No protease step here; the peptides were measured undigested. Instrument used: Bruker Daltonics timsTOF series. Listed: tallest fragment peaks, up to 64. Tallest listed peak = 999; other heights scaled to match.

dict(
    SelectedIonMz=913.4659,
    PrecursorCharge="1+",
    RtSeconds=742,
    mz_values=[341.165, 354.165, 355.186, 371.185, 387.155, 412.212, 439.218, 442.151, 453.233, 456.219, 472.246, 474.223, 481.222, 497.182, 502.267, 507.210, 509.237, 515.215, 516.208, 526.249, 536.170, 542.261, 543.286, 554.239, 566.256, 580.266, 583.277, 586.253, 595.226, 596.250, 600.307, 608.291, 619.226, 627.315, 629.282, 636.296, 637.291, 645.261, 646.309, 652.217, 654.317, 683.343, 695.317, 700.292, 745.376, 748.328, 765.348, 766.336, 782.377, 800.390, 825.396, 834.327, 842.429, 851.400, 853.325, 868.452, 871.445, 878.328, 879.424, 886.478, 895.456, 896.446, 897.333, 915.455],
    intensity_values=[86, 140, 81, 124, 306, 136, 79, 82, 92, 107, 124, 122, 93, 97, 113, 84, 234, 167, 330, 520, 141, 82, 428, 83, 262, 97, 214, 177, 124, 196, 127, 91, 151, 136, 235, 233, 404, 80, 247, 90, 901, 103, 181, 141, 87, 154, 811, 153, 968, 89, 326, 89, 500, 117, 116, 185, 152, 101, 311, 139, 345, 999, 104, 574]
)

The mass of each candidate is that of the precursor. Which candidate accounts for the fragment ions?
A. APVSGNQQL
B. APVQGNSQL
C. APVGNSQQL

Option A. The counts of b and y ions that match are 9 for A, 6 for B and 7 for C.

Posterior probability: 99%
Matched peaks:
  502.267 y4
  646.309 y6
  745.376 y7
  842.429 y8
  355.186 b4
  412.212 b5
  526.249 b6
  654.317 b7
  782.377 b8
  542.261 y5-NH3
  629.282 y6-NH3
  825.396 y8-NH3
  509.237 b6-NH3
  636.296 b7-H2O
  637.291 b7-NH3
  765.348 b8-NH3
  895.456 p-H2O
  896.446 p-NH3
  387.155 internal SGNQ
  583.277 internal PVSGNQ